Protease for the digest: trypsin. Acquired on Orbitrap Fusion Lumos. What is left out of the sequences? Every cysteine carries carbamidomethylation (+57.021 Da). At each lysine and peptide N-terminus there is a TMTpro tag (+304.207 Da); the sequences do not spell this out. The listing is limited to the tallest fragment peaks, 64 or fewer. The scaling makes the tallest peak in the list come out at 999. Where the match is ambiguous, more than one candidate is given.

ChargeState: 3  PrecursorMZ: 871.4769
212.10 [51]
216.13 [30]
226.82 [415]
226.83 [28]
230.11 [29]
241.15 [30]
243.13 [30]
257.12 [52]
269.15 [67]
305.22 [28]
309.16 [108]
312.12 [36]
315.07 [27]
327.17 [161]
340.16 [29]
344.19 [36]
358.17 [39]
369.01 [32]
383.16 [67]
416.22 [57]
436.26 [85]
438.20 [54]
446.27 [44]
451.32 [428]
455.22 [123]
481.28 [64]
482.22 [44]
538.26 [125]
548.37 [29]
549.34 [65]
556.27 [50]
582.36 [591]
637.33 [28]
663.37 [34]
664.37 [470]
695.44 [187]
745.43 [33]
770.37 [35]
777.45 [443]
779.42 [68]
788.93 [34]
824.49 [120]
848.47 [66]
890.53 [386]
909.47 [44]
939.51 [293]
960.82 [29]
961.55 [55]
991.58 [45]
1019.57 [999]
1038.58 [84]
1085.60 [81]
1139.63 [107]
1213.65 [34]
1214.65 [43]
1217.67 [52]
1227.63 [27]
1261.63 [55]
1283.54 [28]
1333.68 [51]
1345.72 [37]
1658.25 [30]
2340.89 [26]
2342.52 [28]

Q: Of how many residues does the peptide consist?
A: The peptide is 17 residues long.

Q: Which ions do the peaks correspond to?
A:
451.32,y1
582.36,y2
695.44,y3
824.49,y4
939.51,y5
1038.58,y6
1139.63,y7
436.26,b1
549.34,b2
664.37,b3
777.45,b4
890.53,b5
1019.57,b6
1217.67,b8
991.58,a6
212.10,int. TQ-H2O
230.11,int. TQ
243.13,int. LE
257.12,int. QQ
309.16,int. PTQ-H2O
327.17,int. PTQ
455.22,int. PTQQ
556.27,int. PTQQT
305.22,whole tag

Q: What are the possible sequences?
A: MLDILEPTQQTVDQ[+0.9840]LMK
Certainty: 0.99

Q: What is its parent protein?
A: Small ribosomal subunit protein uS10 (rpsJ, Q6MJ14), residues 73 to 89.

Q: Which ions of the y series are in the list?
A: y1, y2, y3, y4, y5, y6 and y7.

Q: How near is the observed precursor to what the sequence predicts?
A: A theoretical m/z of 871.4772 puts the error at -0.4 ppm.